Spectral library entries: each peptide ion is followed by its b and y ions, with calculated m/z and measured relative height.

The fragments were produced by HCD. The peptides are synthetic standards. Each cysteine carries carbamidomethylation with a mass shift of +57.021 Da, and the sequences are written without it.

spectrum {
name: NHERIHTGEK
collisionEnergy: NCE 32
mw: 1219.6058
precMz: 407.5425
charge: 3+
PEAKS
787.40 / 6% "b(6)"; 650.34 / 6% "b(5)"; 553.79 / 8% "y(9)^2"; 537.76 / 2% "b(9)^2"; 485.26 / 16% "y(8)^2"; 444.73 / 3% "b(7)^2"; 434.22 / 11% "y(4)"; 420.74 / 3% "y(7)^2";
394.20 / 9% "b(6)^2"; 333.18 / 6% "y(3)"; 286.15 / 3% "y(5)^2"; 269.13 / 6% "b(4)^2"; 252.11 / 17% "b(2)"; 147.11 / 100% "y(1)"
}

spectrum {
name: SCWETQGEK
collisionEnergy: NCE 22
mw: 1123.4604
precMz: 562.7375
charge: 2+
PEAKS
978.36 / 2% "b(8)"; 877.41 / 100% "y(7)"; 849.32 / 1% "b(7)"; 792.30 / 2% "b(6)"; 691.33 / 25% "y(6)"; 664.24 / 1% "b(5)"; 562.28 / 18% "y(5)"; 519.22 / 15% "y(8)^2";
461.24 / 4% "y(4)"; 439.21 / 5% "y(7)^2"; 434.15 / 7% "b(3)"; 333.18 / 6% "y(3)"; 276.16 / 1% "y(2)"; 248.07 / 59% "b(2)"; 147.11 / 4% "y(1)"
}

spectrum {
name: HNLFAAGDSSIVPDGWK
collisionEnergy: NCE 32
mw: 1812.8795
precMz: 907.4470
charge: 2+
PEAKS
1562.78 / 8% "y(15)"; 1449.70 / 13% "y(14)"; 1302.63 / 16% "y(13)"; 1231.60 / 17% "y(12)"; 1212.60 / 24% "b(12)"; 1160.56 / 15% "y(11)"; 1113.53 / 12% "b(11)"; 1103.54 / 2% "y(10)";
1000.45 / 3% "b(10)"; 988.51 / 11% "y(9)"; 901.48 / 8% "y(8)"; 826.38 / 7% "b(8)"; 701.36 / 19% "y(6)"; 654.34 / 10% "b(6)"; 602.29 / 100% "y(5)"; 583.30 / 14% "b(5)";
512.26 / 10% "b(4)"; 390.21 / 29% "y(3)"; 365.19 / 19% "b(3)"; 333.19 / 3% "y(2)"; 252.11 / 45% "b(2)"; 147.11 / 7% "y(1)"
}

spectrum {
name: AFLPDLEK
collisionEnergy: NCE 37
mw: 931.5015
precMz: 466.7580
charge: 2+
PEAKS
861.47 / 1% "y(7)"; 714.40 / 24% "y(6)"; 601.32 / 100% "y(5)"; 504.27 / 24% "y(4)"; 389.24 / 44% "y(3)"; 357.71 / 1% "y(6)^2"; 332.20 / 1% "b(3)"; 301.16 / 15% "y(5)^2";
276.16 / 25% "y(2)"; 219.11 / 87% "b(2)"; 147.11 / 21% "y(1)"
}

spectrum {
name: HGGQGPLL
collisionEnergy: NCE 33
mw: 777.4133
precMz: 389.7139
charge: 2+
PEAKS
647.33 / 11% "b(7)"; 534.24 / 3% "b(6)"; 437.19 / 100% "b(5)"; 380.17 / 6% "b(4)"; 342.24 / 1% "y(3)"; 267.62 / 1% "b(6)^2"; 252.11 / 3% "b(3)"; 245.19 / 1% "y(2)";
219.10 / 2% "b(5)^2"; 195.09 / 5% "b(2)"; 190.59 / 2% "b(4)^2"; 132.10 / 19% "y(1)"
}

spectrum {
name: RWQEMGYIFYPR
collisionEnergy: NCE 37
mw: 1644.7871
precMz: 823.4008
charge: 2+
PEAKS
1489.69 / 49% "y(11)"; 1374.63 / 26% "b(10)"; 1303.61 / 61% "y(10)"; 1211.57 / 57% "b(9)"; 1175.56 / 48% "y(9)"; 1064.50 / 84% "b(8)"; 1046.51 / 69% "y(8)"; 951.41 / 100% "b(7)";
915.47 / 32% "y(7)"; 788.35 / 61% "b(6)"; 695.39 / 17% "y(5)"; 600.29 / 26% "b(4)"; 582.30 / 29% "y(4)"; 435.24 / 24% "y(3)"; 272.17 / 99% "y(2)"; 175.12 / 90% "y(1)"
}

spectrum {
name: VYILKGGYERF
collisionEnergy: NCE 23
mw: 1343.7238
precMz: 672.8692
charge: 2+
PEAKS
1082.60 / 18% "y(9)"; 969.52 / 41% "y(8)"; 856.43 / 52% "y(7)"; 728.34 / 100% "y(6)"; 674.42 / 9% "b(6)"; 671.31 / 9% "y(5)"; 623.33 / 23% "y(10)^2"; 541.80 / 41% "y(9)^2";
489.31 / 21% "b(4)"; 485.26 / 20% "y(8)^2"; 376.22 / 53% "b(3)"; 263.14 / 48% "b(2)"; 166.09 / 29% "y(1)"
}

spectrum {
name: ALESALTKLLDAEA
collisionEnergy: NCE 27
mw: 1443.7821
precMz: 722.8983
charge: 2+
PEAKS
1260.67 / 28% "y(12)"; 1226.70 / 39% "b(12)"; 1155.66 / 39% "b(11)"; 1131.63 / 45% "y(11)"; 1044.59 / 25% "y(10)"; 1040.64 / 62% "b(10)"; 973.56 / 59% "y(9)"; 927.55 / 37% "b(9)";
860.47 / 64% "y(8)"; 814.47 / 12% "b(8)"; 759.42 / 29% "y(7)"; 687.38 / 6% "y(13)^2"; 686.37 / 23% "b(7)"; 678.37 / 9% "b(13)^2"; 631.33 / 11% "y(6)"; 630.84 / 5% "y(12)^2";
613.85 / 24% "b(12)^2"; 585.32 / 28% "b(6)"; 578.33 / 40% "b(11)^2"; 518.25 / 9% "y(5)"; 472.24 / 45% "b(5)"; 464.28 / 4% "b(9)^2"; 407.74 / 7% "b(8)^2"; 405.16 / 16% "y(4)";
401.20 / 21% "b(4)"; 314.17 / 41% "b(3)"; 290.13 / 18% "y(3)"; 219.10 / 37% "y(2)"; 185.13 / 100% "b(2)"
}